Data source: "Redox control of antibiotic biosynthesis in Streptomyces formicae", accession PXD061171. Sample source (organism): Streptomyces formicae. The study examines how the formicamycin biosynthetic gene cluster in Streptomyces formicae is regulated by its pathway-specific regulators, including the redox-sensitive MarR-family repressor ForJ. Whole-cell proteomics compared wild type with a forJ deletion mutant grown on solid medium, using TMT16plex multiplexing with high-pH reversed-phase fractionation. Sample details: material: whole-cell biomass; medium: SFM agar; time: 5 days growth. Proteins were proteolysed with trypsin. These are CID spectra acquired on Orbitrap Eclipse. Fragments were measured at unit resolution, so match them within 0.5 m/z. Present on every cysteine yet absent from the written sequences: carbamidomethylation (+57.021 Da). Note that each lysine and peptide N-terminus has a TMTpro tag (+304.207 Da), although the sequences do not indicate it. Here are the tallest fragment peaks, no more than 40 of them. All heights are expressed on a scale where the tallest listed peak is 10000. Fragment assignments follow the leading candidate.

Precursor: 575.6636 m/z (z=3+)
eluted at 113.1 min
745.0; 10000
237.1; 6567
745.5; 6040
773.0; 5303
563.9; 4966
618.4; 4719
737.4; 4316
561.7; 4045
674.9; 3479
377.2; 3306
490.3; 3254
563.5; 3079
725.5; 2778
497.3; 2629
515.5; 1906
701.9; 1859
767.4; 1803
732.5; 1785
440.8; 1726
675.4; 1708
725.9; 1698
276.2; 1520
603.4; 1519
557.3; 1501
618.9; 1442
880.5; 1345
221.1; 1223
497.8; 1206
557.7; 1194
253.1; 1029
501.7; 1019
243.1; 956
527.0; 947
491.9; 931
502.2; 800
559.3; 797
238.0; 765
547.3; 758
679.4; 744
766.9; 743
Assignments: 490.3 -> y4, 497.3 -> b6^2, 547.3 -> b2-H2O, 561.7 -> b7^2, 603.4 -> y5, 618.4 -> b8^2, 732.5 -> y6, 766.9 -> b11-H2O^2, 767.4 -> b4, 880.5 -> b5
Proposed sequence: FIDSLLEIDSIR, 0.90
Error: +0.5 ppm; Explained intensity: 23%; Backbone bonds with an ion: 5 of 11; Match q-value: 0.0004; Precursor neutral mass: 1723.969 Da; Residues the ladder does not order: F1-S4, D9-R12